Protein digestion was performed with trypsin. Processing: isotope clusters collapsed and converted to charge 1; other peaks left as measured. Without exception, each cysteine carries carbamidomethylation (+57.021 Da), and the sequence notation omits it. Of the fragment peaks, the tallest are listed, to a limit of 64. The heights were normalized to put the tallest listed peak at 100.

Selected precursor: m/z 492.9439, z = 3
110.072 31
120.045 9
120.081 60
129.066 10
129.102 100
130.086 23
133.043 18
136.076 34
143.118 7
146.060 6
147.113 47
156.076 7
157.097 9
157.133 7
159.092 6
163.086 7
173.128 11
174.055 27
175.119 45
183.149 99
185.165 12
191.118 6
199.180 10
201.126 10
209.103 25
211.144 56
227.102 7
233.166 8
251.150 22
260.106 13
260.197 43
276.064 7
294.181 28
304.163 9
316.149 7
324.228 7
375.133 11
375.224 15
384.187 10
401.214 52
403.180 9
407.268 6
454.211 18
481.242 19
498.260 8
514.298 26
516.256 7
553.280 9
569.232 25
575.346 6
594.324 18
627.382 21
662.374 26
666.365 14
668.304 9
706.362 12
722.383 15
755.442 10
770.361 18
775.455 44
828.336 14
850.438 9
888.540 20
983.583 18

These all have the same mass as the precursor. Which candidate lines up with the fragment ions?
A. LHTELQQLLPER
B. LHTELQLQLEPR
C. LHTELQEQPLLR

A, sequence LHTELQQLLPER. Matched b and y ion counts: 11 for A, 8 for B and 6 for C.

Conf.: confident, 99%
Assignments: 401.214: y3, 175.119: y1, 110.072: imm(H), 514.298: y4, 251.150: b2, 627.382: y5, 481.242: b4, 594.324: b5, 722.383: b6, 384.187: y3-NH3, 755.442: y6, 850.438: b7, 304.163: y2, 324.228: internal-LLP